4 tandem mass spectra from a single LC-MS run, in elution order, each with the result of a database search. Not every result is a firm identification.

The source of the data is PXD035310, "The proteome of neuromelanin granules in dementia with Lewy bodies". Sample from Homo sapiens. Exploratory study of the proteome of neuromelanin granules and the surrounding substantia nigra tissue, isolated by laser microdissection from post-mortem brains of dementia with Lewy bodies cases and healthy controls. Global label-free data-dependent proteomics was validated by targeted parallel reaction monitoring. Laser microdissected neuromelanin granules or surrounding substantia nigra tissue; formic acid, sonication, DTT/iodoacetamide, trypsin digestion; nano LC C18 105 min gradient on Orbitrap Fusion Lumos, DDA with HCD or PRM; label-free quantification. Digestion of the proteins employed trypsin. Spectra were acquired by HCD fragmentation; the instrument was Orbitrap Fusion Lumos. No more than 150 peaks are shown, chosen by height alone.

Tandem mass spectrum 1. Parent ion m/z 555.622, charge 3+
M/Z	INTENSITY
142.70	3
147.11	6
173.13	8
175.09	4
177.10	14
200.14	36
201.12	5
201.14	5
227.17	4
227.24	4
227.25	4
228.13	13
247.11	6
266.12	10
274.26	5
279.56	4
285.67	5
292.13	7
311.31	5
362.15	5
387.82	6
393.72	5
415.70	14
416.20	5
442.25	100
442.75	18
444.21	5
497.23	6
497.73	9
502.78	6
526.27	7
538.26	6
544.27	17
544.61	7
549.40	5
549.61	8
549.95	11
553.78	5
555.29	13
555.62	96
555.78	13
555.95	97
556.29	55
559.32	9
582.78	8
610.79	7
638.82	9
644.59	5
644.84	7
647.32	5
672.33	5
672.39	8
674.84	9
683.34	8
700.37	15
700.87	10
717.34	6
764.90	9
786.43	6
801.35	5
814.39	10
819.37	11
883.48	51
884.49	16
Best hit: no confident match

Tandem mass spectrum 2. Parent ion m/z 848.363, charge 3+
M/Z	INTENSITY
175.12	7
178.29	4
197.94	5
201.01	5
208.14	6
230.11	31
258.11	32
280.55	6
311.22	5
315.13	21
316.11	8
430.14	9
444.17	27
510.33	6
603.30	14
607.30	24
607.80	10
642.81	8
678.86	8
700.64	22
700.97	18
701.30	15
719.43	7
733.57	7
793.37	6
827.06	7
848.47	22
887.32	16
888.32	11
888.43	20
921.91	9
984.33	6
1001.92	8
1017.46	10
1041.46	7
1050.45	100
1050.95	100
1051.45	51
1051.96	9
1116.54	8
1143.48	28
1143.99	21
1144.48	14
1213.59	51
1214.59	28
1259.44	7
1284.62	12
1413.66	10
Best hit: (cam)-AEGEPC(cam)GDEGAEAPVEGDIHYQR (prob. 0.70) / anything else (prob. 0.30)
Fragment annotation:
175.12 y1
230.11 a2
258.11 b2
315.13 b3
316.11 int EGE
430.14 int PC(cam)GD
444.17 b4
603.30 y4
607.30 y10++
607.80 y10++ isotope
642.81 y11++
888.43 y7
921.91 y17++
984.33 b9-H2O
1001.92 y18++
1017.46 y8
1050.45 y19++
1050.95 y19++ isotope
1051.45 y19++ 2nd isotope
1051.96 y19++ 3rd isotope
1116.54 y9
1143.48 y21++
1143.99 y21++ isotope
1144.48 y21++ 2nd isotope
1213.59 y10
1214.59 y10 isotope
1259.44 b12
1284.62 y11
1413.66 y12

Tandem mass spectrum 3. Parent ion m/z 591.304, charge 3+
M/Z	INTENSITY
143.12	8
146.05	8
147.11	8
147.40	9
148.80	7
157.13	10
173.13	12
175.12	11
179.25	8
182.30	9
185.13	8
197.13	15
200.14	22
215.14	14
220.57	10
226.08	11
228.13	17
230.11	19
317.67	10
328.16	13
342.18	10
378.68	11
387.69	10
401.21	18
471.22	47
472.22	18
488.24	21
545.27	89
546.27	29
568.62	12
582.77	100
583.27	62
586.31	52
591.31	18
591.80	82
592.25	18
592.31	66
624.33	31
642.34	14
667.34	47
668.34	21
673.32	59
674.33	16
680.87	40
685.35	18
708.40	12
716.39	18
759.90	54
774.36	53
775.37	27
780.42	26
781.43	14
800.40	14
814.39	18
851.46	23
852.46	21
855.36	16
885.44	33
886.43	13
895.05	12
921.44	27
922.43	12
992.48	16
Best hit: (cam)-VANEPVLAFTQGSPER (prob. 0.70) / anything else (prob. 0.30)
Fragment annotation:
157.13 int LA-CO
175.12 y1
185.13 int LA
197.13 int PV
200.14 a2
228.13 b2
230.11 int TQ
328.16 y6-H2O++
342.18 b3
378.68 y7-H2O++
387.69 y7++
401.21 y3
471.22 b4
472.22 b4 isotope
488.24 y4
545.27 y5
546.27 y5 isotope
642.34 y12-H2O++
667.34 b6
668.34 b6 isotope
673.32 y6
674.33 y6 isotope
774.36 y7
775.37 y7 isotope
780.42 b7
851.46 b8
852.46 b8 isotope
921.44 y8
992.48 y9

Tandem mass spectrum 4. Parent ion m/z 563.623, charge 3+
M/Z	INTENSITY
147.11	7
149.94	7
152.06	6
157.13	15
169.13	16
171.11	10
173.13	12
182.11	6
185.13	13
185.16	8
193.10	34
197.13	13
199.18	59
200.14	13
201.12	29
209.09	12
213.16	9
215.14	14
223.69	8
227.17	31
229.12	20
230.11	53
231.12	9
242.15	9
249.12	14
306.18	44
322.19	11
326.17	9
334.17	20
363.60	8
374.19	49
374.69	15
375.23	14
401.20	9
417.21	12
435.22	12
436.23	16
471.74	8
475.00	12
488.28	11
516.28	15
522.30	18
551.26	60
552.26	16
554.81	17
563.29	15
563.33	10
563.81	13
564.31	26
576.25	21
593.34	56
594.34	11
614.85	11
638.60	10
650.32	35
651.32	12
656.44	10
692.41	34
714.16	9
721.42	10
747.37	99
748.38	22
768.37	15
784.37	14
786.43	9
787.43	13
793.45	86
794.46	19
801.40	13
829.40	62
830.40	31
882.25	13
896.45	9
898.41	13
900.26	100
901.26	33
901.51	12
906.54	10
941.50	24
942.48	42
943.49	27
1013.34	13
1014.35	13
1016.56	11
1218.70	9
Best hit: AGFYHPGVLPVN(deam)NFR (prob. 0.95)
Residues whose order the peaks leave open: A1-H5, G7-V8, F14-R15
Fragment annotation:
322.19 y2
374.19 y6++
374.69 y6++ isotope
436.23 y3
471.74 b9++
551.26 y4
552.26 y4 isotope
576.25 b5
650.32 y5
651.32 y5 isotope
747.37 y6
748.38 y6 isotope
801.40 a8
829.40 b8
830.40 b8 isotope
942.48 b9
943.49 b9 isotope
1016.56 y9